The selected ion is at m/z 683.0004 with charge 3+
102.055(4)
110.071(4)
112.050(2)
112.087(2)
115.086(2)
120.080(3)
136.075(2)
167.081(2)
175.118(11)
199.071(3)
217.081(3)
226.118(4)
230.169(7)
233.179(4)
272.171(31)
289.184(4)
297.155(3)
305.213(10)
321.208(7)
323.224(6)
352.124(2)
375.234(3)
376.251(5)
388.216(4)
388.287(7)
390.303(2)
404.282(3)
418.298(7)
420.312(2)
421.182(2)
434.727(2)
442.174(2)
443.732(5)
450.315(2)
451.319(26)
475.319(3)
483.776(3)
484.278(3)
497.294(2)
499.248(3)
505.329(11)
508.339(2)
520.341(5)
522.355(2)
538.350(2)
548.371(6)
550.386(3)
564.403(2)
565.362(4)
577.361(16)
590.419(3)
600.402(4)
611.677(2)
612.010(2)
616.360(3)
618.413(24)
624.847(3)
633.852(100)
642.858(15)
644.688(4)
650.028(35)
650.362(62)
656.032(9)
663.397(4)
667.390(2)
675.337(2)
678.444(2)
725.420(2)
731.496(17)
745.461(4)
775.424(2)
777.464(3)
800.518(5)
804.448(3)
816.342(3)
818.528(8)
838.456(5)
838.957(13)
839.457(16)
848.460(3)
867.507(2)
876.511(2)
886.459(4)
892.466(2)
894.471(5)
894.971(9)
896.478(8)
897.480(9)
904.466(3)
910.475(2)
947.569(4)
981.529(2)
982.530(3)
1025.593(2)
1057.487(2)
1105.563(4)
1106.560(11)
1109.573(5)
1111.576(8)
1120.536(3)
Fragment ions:
ion	m/z
y1	451.32
y3	675.34
b1	418.30
b2	505.33
b3	618.41
b4	731.50
b5	818.53
b6	947.57
y2-H3PO4	520.34
y3-H3PO4	577.36
y3-H3PO4²⁺	289.18
b3-H2O	600.40
b5-H2O	800.52
a1	390.30
a3	590.42
Imm-E	102.06
intact tag	305.21
Top candidate: (tmtpro)-LSIISEES(ph)EGS(ph)K(tmtpro)
Reliability: 95%
Bond coverage: 8 of 11
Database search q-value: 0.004

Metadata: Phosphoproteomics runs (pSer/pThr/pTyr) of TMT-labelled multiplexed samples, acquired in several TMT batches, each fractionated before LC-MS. The sample: fraction: 1. The protein sample was treated with trypsin for digestion. These are HCD spectra.